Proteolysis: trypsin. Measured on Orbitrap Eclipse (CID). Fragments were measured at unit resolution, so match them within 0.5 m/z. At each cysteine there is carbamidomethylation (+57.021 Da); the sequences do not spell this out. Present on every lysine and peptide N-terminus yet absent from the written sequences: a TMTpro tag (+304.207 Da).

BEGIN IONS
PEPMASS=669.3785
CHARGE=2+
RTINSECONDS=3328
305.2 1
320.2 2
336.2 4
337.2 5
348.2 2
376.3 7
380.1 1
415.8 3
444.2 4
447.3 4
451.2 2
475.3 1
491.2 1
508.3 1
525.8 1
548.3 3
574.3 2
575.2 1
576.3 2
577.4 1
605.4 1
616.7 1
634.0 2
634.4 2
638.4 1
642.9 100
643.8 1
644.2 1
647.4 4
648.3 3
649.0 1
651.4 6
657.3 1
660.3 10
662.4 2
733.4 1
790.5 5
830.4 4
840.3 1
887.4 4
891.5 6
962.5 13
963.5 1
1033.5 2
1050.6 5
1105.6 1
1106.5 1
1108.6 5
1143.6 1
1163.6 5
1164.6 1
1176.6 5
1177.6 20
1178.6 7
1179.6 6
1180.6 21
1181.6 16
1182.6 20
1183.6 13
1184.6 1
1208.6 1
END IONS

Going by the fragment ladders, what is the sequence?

The precursor is at m/z 669.3785, its charge is 2+, and its neutral mass is 1336.742 Da.

y series from the C-terminal end, starting value H2O + H+ (19.018):
y(n) 790.5: +771.5 = residues not identified by this step
y(n) 891.5: +101.0 = T
y(n) 962.5: +71.0 = A
Gap from the last y ion to MH+: 375.2 = A with the terminal +304.21

Reading the b ions from the N-terminus, with a proton (1.007) as the start:
b1 376.3: +375.3 = A with the terminal +304.21
b2 447.3: +71.0 = A
b3 548.3: +101.0 = T
b(n) 662.4: +114.1 = possibly N, or G + G
b(n) 830.4: +168.0 = a gap that fits A + P (order open)
b(n) 887.4: +57.0 = G
b(n) 1050.6: +163.2 = Y
b(n) 1163.6: +113.0 = L/I
Subtracting water and the last b ion from MH+: 156.1 = R

Sequence with mass gaps: AAT[114.1][168.0]GYLR. L is written for L/I.

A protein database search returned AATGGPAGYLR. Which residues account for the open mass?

- GG: calculated 114.043, observed 114.1
- PA: calculated 168.090, observed 168.0
Peptide mass: 1336.742 Da (calculated).

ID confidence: secure
Peak annotations: b1+ 376.3, b2+ 447.3, b3+ 548.3, parent-H2O++ 660.3, b5+ 662.4, y8+ 790.5, b7+ 830.4, b8+ 887.4, y9+ 891.5, y10+ 962.5, y10+ M+1 963.5, b9+ 1050.6, b10+ 1163.6, b10+ M+1 1164.6